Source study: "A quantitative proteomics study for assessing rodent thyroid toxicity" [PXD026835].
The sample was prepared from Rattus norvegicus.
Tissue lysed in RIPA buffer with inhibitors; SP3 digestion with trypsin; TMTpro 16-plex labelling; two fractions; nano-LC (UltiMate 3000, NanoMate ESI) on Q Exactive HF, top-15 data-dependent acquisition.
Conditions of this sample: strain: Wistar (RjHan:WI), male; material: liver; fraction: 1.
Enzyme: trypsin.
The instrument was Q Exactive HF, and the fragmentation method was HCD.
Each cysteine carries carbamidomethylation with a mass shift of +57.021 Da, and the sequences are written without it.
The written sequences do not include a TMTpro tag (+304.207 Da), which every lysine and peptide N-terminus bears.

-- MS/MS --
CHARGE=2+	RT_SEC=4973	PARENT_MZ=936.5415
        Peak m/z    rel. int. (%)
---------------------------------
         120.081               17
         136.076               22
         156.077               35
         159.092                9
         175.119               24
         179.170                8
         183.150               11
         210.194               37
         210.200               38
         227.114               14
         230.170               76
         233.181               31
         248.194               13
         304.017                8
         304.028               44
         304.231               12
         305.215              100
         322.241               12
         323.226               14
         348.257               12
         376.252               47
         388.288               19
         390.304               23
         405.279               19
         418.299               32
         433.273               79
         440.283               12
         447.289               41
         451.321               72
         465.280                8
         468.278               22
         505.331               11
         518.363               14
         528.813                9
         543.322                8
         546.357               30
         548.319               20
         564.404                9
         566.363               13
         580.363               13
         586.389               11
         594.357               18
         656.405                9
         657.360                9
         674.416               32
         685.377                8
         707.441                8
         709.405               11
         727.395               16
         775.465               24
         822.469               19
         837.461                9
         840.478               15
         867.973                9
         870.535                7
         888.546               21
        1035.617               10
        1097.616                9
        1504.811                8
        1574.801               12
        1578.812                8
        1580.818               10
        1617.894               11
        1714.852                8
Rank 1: QLQTLFQEEK - confident, 99%
PTMs: only the fixed ones; Error: +1.9 ppm; Backbone bonds with an ion: 9 of 9; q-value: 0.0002; Order taken from the database: none
Identified fragments:
ion	m/z
imm. F	120.08
whole tag	305.22
a1+	405.28
b1+	433.27
y1+	451.32
a2+	518.36
b2+	546.36
y2+	580.36
b3-H2O+	656.41
b3+	674.42
y3+	709.41
b4+	775.47
y4+	837.46
b5-H2O+	870.54
b5+	888.55
b6+	1035.62
y6+	1097.62